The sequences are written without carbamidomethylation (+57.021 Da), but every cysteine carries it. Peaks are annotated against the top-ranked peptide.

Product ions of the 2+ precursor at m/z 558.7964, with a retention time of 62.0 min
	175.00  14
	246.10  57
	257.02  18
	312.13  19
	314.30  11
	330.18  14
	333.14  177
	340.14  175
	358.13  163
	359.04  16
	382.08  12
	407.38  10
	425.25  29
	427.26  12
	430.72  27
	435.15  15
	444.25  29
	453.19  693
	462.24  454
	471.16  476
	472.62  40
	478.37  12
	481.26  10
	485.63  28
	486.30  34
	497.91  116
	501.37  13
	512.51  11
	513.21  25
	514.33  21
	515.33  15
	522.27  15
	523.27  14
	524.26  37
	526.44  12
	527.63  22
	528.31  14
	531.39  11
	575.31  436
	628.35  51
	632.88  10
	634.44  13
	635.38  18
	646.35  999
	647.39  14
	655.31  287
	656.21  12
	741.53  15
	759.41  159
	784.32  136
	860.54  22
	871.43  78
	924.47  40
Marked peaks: 246.10 (y2 +AR), 333.14 (y3 +S), 462.24 (y4 +E), 575.31 (y5 +I), 646.35 (y6 +A), 759.41 (y7 +I), 860.54 (y8 +T), 430.72 (y8++), 358.13 (b3 +(fo)-DLT), 471.16 (b4 +I), 655.31 (b6 +AI), 784.32 (b7 +E), 871.43 (b8 +S), 444.25 (y4-H2O), 628.35 (y6-H2O), 340.14 (b3-H2O), 453.19 (b4-H2O), 524.26 (b5-H2O), 924.47 (b9-H2O), 359.04 (b3 isotope), 647.39 (y6 isotope), 656.21 (b6 isotope)
Candidate: (fo)-DLTIAIESAR (prob. 0.85) / something unlisted (prob. 0.15)
Mods: formylation on the N-terminus | Chemical formula: C47H81N13O18 | Monoisotopic mass: 1115.5823 Da | Backbone bonds with an ion: 7 of 9 | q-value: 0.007 | Source protein: H(+)/Cl(-) exchange transporter 3 (Clcn3, P51791) | Taxon: Mus musculus | Measured neutral mass: 1115.578 Da | Order not shown by the fragments: D1-L2, A9-R10

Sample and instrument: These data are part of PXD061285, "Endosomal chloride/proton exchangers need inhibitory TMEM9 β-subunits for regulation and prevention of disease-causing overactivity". Sample organism: Mus musculus. The digestion used trypsin. Acquisition: CID on LTQ Orbitrap Elite. Fragment tolerance: 0.5 m/z.